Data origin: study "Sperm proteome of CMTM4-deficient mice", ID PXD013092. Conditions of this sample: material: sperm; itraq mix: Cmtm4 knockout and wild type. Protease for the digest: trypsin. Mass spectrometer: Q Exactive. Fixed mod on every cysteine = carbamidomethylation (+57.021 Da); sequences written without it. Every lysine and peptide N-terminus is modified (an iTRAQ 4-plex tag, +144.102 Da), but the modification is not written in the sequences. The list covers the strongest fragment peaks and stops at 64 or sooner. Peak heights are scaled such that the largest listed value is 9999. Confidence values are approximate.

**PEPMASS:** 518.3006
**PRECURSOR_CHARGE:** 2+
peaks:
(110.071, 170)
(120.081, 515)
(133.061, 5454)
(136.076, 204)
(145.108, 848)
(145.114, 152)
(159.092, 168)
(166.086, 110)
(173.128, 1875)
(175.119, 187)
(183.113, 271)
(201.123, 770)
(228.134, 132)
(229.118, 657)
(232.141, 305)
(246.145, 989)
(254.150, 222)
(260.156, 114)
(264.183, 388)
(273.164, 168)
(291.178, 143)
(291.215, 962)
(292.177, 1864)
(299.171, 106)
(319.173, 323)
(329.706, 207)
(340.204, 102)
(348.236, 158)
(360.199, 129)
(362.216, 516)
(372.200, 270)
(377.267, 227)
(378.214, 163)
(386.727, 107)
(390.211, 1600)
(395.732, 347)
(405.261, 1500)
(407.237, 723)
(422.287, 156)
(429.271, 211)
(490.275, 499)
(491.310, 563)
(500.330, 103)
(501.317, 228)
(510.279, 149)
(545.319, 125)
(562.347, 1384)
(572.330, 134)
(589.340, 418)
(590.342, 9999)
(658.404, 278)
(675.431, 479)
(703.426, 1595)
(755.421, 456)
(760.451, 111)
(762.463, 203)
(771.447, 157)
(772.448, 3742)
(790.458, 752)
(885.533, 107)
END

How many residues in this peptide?
Length: 8 residues.

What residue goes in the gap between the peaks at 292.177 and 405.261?
The observed gap, 113.084, agrees with the residue mass of leucine or isoleucine (L/I), 113.084.

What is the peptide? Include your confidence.
FLNALSLN
Assignment confidence: secure
Runners-up: nothing close

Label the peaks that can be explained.
mz,ion
120.081,imm(F)
133.061,y1
145.108,intact tag
173.128,LS-28 internal
183.113,LS-18 internal
201.123,LS internal
228.134,y2-18
229.118,y2-17
246.145,y2
264.183,a1
292.177,b1
299.171,LNA internal
377.267,a2
405.261,b2
491.310,a3
562.347,a4
572.330,b4-18
590.342,b4
675.431,a5
703.426,b5
762.463,a6
772.448,b6-18
790.458,b6
885.533,b7-18